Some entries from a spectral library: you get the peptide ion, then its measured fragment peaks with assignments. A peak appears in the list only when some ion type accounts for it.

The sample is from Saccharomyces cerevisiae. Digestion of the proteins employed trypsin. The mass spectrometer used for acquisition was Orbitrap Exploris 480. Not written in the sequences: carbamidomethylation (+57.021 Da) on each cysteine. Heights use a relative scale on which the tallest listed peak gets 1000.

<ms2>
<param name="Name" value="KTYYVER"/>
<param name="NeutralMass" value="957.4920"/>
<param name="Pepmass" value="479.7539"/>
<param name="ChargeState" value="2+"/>
<mass>136.076 175.119 230.150 403.229 470.746 471.242 566.295 729.357 812.391 830.404</mass>
<h>94 320 65 116 82 126 266 816 72 1000</h>
<annotation>"imm Y" "y1" "b2" "y3" "prec-H2O²⁺" "prec-NH3²⁺" "y4" "y5" "y6-H2O" "y6"</annotation>
</ms2>
Reliability: 0.99

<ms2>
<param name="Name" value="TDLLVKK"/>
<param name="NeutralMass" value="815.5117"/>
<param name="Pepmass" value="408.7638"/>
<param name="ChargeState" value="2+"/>
<mass>129.102 130.087 147.113 189.088 217.083 275.209 374.278 399.756 487.362 600.447</mass>
<h>1000 284 377 311 265 105 109 101 116 306</h>
<annotation>"y1-H2O" "y1-NH3" "y1" "a2" "b2" "y2" "y3" "prec-H2O²⁺" "y4" "y5"</annotation>
</ms2>
Reliability: 0.99

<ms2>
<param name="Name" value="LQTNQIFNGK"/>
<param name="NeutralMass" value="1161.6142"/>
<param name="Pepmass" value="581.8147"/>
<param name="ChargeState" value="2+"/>
<mass>129.103 204.134 225.123 242.151 301.152 318.179 465.248 578.334 706.385 820.444 921.480</mass>
<h>336 295 450 587 262 496 1000 309 304 338 988</h>
<annotation>"y1-H2O" "y2" "b2-NH3" "b2" "y3-NH3" "y3" "y4" "y5" "y6" "y7" "y8"</annotation>
</ms2>
Reliability: 0.99